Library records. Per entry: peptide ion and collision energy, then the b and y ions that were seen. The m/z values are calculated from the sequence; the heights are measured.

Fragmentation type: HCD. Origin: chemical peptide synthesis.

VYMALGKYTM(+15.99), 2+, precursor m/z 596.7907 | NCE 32
<pre>
mz: 166.05 relInt: 35 id: y_1
mz: 263.14 relInt: 100 id: b_2
mz: 267.10 relInt: 10 id: y_2
mz: 394.18 relInt: 18 id: b_3
mz: 430.16 relInt: 11 id: y_3
mz: 465.22 relInt: 7 id: b_4
mz: 558.26 relInt: 11 id: y_4
mz: 615.28 relInt: 62 id: y_5
mz: 728.36 relInt: 51 id: y_6
mz: 799.40 relInt: 61 id: y_7
mz: 926.48 relInt: 4 id: b_8
mz: 930.44 relInt: 59 id: y_8
mz: 1093.51 relInt: 6 id: y_9
</pre>

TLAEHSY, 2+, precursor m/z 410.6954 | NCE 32
<pre>
mz: 182.08 relInt: 67 id: y_1
mz: 215.14 relInt: 37 id: b_2
mz: 406.17 relInt: 96 id: y_3
mz: 535.21 relInt: 13 id: y_4
mz: 606.25 relInt: 100 id: y_5
mz: 719.34 relInt: 16 id: y_6
</pre>

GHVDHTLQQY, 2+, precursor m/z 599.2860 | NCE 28
<pre>
mz: 182.08 relInt: 18 id: y_1
mz: 195.09 relInt: 41 id: b_2
mz: 294.16 relInt: 11 id: b_3
mz: 310.14 relInt: 31 id: y_2
mz: 324.15 relInt: 9 id: b_6²⁺
mz: 380.69 relInt: 9 id: b_7²⁺
mz: 409.18 relInt: 7 id: b_4
mz: 438.20 relInt: 9 id: y_3
mz: 444.72 relInt: 77 id: b_8²⁺
mz: 508.75 relInt: 100 id: b_9²⁺
mz: 546.24 relInt: 14 id: b_5
mz: 551.28 relInt: 1 id: y_4
mz: 647.29 relInt: 23 id: b_6
mz: 652.33 relInt: 1 id: y_5
mz: 760.37 relInt: 45 id: b_7
mz: 789.39 relInt: 3 id: y_6
mz: 888.43 relInt: 82 id: b_8
mz: 904.42 relInt: 6 id: y_7
mz: 1003.48 relInt: 14 id: y_8
mz: 1016.49 relInt: 11 id: b_9
</pre>

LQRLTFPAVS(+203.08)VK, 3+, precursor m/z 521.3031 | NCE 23
<pre>
mz: 147.11 relInt: 48 id: y_1
mz: 242.15 relInt: 9 id: b_2
mz: 246.18 relInt: 21 id: y_2
mz: 306.70 relInt: 9 id: b_5²⁺
mz: 380.23 relInt: 27 id: b_6²⁺
mz: 398.25 relInt: 8 id: b_3
mz: 464.27 relInt: 8 id: b_8²⁺
mz: 511.34 relInt: 5 id: b_4
mz: 513.81 relInt: 8 id: b_9²⁺
mz: 612.38 relInt: 43 id: b_5
mz: 660.88 relInt: 38 id: y_10²⁺
mz: 724.91 relInt: 31 id: y_11²⁺
mz: 759.45 relInt: 100 id: b_6
mz: 927.54 relInt: 16 id: b_8
mz: 1026.61 relInt: 33 id: b_9
</pre>

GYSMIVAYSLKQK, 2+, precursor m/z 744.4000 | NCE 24
<pre>
mz: 147.11 relInt: 8 id: y_1
mz: 221.09 relInt: 7 id: b_2
mz: 275.17 relInt: 11 id: y_2
mz: 308.12 relInt: 24 id: b_3
mz: 403.27 relInt: 10 id: y_3
mz: 439.16 relInt: 22 id: b_4
mz: 516.35 relInt: 6 id: y_4
mz: 525.32 relInt: 7 id: y_9²⁺
mz: 552.25 relInt: 24 id: b_5
mz: 590.84 relInt: 16 id: y_10²⁺
mz: 603.38 relInt: 19 id: y_5
mz: 634.36 relInt: 48 id: y_11²⁺
mz: 651.32 relInt: 16 id: b_6
mz: 722.35 relInt: 13 id: b_7
mz: 766.45 relInt: 38 id: y_6
mz: 837.48 relInt: 71 id: y_7
mz: 885.42 relInt: 7 id: b_8
mz: 936.55 relInt: 100 id: y_8
mz: 972.45 relInt: 3 id: b_9
mz: 1049.64 relInt: 33 id: y_9
mz: 1180.68 relInt: 6 id: y_10
mz: 1213.63 relInt: 3 id: b_11
mz: 1267.71 relInt: 11 id: y_11
mz: 1341.69 relInt: 6 id: b_12
</pre>

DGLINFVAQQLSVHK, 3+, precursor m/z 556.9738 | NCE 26
<pre>
mz: 147.11 relInt: 5 id: y_1
mz: 173.06 relInt: 6 id: b_2
mz: 284.17 relInt: 4 id: y_2
mz: 286.14 relInt: 30 id: b_3
mz: 383.24 relInt: 2 id: y_3
mz: 399.22 relInt: 9 id: b_4
mz: 420.24 relInt: 3 id: y_7²⁺
mz: 455.76 relInt: 9 id: y_8²⁺
mz: 470.27 relInt: 10 id: y_4
mz: 505.29 relInt: 13 id: y_9²⁺
mz: 513.27 relInt: 2 id: b_5
mz: 578.83 relInt: 24 id: y_10²⁺
mz: 583.36 relInt: 6 id: y_5
mz: 635.85 relInt: 100 id: y_11²⁺
mz: 660.34 relInt: 5 id: b_6
mz: 692.39 relInt: 87 id: y_12²⁺
mz: 711.41 relInt: 7 id: y_6
mz: 748.93 relInt: 12 id: y_13²⁺
mz: 759.40 relInt: 2 id: b_7
mz: 777.44 relInt: 12 id: y_14²⁺
mz: 830.44 relInt: 1 id: b_8
mz: 839.47 relInt: 6 id: y_7
mz: 910.51 relInt: 17 id: y_8
mz: 1009.58 relInt: 6 id: y_9
</pre>

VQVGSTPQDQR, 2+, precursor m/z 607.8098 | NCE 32
<pre>
mz: 175.12 relInt: 3 id: y_1
mz: 228.13 relInt: 100 id: b_2
mz: 303.18 relInt: 33 id: y_2
mz: 322.16 relInt: 4 id: y_5²⁺
mz: 327.20 relInt: 9 id: b_3
mz: 384.22 relInt: 2 id: b_4
mz: 418.20 relInt: 3 id: y_3
mz: 494.25 relInt: 2 id: y_9²⁺
mz: 546.26 relInt: 1 id: y_4
mz: 643.32 relInt: 43 id: y_5
mz: 744.36 relInt: 11 id: y_6
mz: 831.40 relInt: 14 id: y_7
mz: 888.42 relInt: 78 id: y_8
mz: 987.49 relInt: 98 id: y_9
</pre>

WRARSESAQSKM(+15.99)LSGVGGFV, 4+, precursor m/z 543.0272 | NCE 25
<pre>
mz: 118.09 relInt: 48 id: y_1
mz: 265.15 relInt: 19 id: y_2
mz: 322.18 relInt: 1 id: y_3
mz: 379.20 relInt: 3 id: y_4
mz: 472.74 relInt: 3 id: b_8²⁺
mz: 516.60 relInt: 2 id: b_13³⁺
mz: 536.77 relInt: 10 id: b_9²⁺
mz: 545.61 relInt: 3 id: b_14³⁺
mz: 564.61 relInt: 10 id: b_15³⁺
mz: 580.28 relInt: 6 id: b_10²⁺
mz: 597.64 relInt: 18 id: b_16³⁺
mz: 616.64 relInt: 10 id: b_17³⁺
mz: 622.32 relInt: 2 id: y_7
mz: 635.65 relInt: 100 id: b_18³⁺
mz: 644.33 relInt: 3 id: b_11²⁺
mz: 684.67 relInt: 87 id: b_19³⁺
mz: 774.39 relInt: 3 id: b_13²⁺
mz: 952.97 relInt: 4 id: b_18²⁺
</pre>